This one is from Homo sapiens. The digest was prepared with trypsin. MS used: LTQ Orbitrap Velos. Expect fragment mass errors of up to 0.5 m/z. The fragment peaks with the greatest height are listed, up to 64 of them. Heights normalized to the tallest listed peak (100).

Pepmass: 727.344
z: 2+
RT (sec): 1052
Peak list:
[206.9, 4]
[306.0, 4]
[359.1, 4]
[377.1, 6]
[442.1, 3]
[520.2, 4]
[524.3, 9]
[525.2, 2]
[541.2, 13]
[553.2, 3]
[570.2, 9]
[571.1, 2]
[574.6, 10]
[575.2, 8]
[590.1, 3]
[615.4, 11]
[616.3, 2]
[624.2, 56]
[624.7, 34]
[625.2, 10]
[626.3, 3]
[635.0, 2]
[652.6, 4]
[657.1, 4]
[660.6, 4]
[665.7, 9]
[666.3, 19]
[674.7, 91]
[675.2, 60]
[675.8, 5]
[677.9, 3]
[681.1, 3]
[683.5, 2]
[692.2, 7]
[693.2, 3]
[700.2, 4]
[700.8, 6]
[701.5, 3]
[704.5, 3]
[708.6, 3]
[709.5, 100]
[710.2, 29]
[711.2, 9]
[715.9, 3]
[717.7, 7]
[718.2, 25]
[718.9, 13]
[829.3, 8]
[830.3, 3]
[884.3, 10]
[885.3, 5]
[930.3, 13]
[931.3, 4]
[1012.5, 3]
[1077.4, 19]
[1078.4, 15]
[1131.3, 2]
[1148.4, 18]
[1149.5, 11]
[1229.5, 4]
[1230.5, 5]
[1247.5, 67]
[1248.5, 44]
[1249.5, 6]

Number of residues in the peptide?
14 residues in total.

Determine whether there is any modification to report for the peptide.
No, none to report.

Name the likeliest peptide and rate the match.
QEPSQGTTTFAVTS - very high, 99%

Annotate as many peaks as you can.
206.9	y2
306.0	y3
377.1	y4
524.3	y5
625.2	y6
884.3	y9
1012.5	y10
442.1	b4
570.2	b5
829.3	b8
930.3	b9
1077.4	b10
1148.4	b11
1247.5	b12
359.1	y4-H2O
553.2	b5-NH3
1229.5	b12-H2O
1230.5	b12-NH3
700.2	a7
718.2	precursor-H2O^2
525.2	y5 iso1
571.1	b5 iso1
626.3	y6 iso1
830.3	b8 iso1
885.3	y9 iso1
931.3	b9 iso1
1078.4	b10 iso1
1149.5	b11 iso1
1248.5	b12 iso1

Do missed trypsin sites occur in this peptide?
No site was missed.